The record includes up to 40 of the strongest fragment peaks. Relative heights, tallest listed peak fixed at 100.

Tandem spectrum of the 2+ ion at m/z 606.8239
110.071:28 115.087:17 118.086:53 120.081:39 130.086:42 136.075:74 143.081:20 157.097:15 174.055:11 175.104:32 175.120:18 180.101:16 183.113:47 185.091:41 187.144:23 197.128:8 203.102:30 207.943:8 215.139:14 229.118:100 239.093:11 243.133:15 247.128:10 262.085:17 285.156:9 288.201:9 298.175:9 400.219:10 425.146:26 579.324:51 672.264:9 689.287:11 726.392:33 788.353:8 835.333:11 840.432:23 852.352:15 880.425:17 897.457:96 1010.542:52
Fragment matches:
y8: 897.457
y9: 1010.542
y5: 579.324
b2-H2O: 185.091
imm. F: 120.081
y6: 726.392
b2: 203.102
y7: 840.432
internal TL-CO: 187.144
y1: 175.120
y8-NH3: 880.425
internal TL: 215.139
internal LGN: 285.156
b3-H2O: 298.175
internal TL-H2O: 197.128
Top hit: TTLGNFGSLFR [99%]
Precursor mass error: +2.8 ppm
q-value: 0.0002
Measured neutral mass: 1211.633 Da
Stretches of unproven order: G7-F10

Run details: enzyme=trypsin. Spectra from Q Exactive, fragmentation method HCD.